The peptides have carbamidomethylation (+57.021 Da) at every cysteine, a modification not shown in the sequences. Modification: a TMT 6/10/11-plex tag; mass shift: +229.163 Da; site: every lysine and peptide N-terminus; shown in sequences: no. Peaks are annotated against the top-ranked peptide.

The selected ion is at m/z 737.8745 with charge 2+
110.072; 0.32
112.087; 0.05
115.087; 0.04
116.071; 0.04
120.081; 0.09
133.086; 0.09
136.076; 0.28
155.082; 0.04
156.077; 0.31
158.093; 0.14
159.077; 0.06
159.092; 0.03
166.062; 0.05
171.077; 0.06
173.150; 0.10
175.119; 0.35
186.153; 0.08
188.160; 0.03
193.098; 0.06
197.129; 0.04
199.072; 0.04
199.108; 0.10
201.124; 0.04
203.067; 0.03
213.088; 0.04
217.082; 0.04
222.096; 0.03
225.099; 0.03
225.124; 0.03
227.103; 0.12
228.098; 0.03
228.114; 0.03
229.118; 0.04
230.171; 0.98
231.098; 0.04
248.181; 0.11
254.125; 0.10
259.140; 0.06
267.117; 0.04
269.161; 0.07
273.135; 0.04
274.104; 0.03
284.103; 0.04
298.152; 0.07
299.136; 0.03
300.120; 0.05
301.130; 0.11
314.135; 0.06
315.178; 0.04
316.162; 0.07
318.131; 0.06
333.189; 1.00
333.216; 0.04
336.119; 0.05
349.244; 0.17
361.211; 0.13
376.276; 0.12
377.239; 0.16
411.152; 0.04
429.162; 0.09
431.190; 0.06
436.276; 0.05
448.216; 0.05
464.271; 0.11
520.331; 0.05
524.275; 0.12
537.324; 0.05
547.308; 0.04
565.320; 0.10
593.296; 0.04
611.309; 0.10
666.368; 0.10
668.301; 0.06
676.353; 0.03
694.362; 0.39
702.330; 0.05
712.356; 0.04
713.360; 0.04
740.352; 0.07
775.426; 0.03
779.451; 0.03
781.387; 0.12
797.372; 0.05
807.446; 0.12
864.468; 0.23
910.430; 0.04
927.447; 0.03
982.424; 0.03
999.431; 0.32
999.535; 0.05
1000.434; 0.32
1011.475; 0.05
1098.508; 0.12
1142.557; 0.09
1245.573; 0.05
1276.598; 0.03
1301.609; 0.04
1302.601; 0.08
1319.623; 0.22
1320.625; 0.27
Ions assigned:
R-NH3 immonium	112.087
F immonium	120.081
Y immonium	136.076
y1-NH3	158.093
y1	175.119
tag ion	230.171
y2-NH3	259.140
int(N(deam)GT)	274.104
int(STE-H2O)	300.120
y3-H2O	315.178
y3-NH3	316.162
int(STE)	318.131
y3	333.189
int(GYN(deam))	336.119
a1	349.244
b1	377.239
y4-NH3	431.190
a2	436.276
y4	448.216
b2	464.271
a3	537.324
b3-H2O	547.308
b3	565.320
a4	666.368
y6	668.301
b4-H2O	676.353
b4	694.362
a5	779.451
y7	781.387
b5	807.446
b6	864.468
y8	910.430
y9	1011.475
y10	1098.508
b8	1142.557
Rank 1: FSTELGYN(deam)GTR (confident)
PTMs: deamidation on N8; Chemical formula: C62[13C]4H100N15[15N]O22; Mass error: +2.8 ppm; Intensity explained: 51%; Taxon: Mus musculus; Neutral mass: 1473.734 Da; Order not fixed by the main ion series: G9-T10

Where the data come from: Source organism: Mus musculus. Recorded for this sample: strain: C57BL/6J; material: pancreatic islets.